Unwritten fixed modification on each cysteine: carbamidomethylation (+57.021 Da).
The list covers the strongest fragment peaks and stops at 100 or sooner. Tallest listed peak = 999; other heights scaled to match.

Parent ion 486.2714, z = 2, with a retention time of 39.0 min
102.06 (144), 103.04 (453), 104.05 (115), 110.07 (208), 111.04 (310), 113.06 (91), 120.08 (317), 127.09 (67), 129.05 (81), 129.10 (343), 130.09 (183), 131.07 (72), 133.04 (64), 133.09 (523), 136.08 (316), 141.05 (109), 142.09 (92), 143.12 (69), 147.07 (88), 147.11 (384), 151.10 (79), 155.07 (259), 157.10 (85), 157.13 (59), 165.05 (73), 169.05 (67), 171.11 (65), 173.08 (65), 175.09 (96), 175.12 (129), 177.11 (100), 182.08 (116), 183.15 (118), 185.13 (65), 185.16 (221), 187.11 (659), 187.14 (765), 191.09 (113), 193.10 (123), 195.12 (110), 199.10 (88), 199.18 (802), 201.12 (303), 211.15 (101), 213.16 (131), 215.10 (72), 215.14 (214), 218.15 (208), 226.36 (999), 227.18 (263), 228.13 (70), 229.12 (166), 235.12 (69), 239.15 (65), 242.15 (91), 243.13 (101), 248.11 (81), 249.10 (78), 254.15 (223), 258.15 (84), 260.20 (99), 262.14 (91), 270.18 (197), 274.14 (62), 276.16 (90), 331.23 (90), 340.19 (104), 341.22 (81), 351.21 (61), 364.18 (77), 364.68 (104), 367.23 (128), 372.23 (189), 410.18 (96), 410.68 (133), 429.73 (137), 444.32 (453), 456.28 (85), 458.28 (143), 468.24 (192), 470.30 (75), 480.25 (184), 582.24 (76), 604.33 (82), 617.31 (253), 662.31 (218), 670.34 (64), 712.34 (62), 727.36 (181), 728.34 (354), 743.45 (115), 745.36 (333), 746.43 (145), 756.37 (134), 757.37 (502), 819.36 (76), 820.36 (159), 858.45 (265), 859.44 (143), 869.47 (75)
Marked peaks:
- 147.11: y1 +K
- 262.14: y2 +D
- 480.25: y4 +FA
- 617.31: y5 +H
- 745.36: y6 +Q
- 858.45: y7 +I
- 429.73: y7 2+
- 227.18: b2 +II
- 129.10: y1-H2O
- 130.09: y1-NH3
- 728.34: y6-NH3
- 364.18: y6-H2O 2+
- 364.68: y6-NH3 2+
- 199.18: a2
- 110.07: immonium H
- 120.08: immonium F
Peptide call: IIQHFADK 99%
Mods: none; Chemical formula: C45H70N12O12; Calculated mass: 970.5236 Da; Precursor error: +4.8 ppm; Matched intensity: 24%; Protein match: Unconventional myosin-Va (MYO5A, Q9Y4I1); Organism: Homo sapiens; Specificity: one end was not made by the enzyme; Order not fixed by the main ion series: F5-A6

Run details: This one is from Homo sapiens. Sample conditions: strain: MCF7; material: cells; extract: pan-14-3-3 immunoprecipitation. Proteolysis: trypsin. Fragment spectra were generated by HCD and measured on Orbitrap Exploris 480.